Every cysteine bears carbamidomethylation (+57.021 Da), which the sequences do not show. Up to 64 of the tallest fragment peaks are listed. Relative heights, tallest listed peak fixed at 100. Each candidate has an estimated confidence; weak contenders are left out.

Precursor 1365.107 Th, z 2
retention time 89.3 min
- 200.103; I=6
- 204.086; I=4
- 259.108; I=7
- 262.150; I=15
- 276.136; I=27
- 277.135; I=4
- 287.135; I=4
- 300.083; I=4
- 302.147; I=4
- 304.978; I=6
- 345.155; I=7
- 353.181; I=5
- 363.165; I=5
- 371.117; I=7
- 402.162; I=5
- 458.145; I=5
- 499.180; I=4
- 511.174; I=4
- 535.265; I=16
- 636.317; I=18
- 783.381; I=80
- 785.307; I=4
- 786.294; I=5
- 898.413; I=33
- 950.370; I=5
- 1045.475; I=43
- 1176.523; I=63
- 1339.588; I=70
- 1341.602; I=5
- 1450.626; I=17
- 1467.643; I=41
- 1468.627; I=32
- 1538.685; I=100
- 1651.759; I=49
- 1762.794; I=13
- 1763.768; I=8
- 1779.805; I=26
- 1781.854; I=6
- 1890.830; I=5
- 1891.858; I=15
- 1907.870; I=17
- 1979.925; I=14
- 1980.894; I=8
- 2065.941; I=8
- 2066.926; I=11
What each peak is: y2 = 262.15, y4 = 535.27, y5 = 636.32, y6 = 783.38, y7 = 898.41, y8 = 1045.48, y9 = 1176.52, y10 = 1339.59, y11 = 1467.64, y12 = 1538.69, y13 = 1651.76, y14 = 1779.81, y15 = 1907.87, y17 = 2065.94, b2 = 276.14, b3 = 363.17, b9 = 950.37, y11-NH3 = 1450.63, y14-NH3 = 1762.79, y15-NH3 = 1890.83, b2-NH3 = 259.11, b3-H2O = 345.16, int. AQ = 200.10, int. QSA = 287.14, int. QSAD = 402.16
Sequence: FQSADDSAQQLAQYMFDFTCLSR
How sure: 99%
Modifications: only the fixed ones
Matched intensity: 81%
Bonds covered: 16 of 22
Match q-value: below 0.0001

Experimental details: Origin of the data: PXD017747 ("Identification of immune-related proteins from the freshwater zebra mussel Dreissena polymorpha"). The origin of the sample is Dreissena polymorpha. The digesting enzyme was trypsin. MS/MS acquired on Q Exactive HF.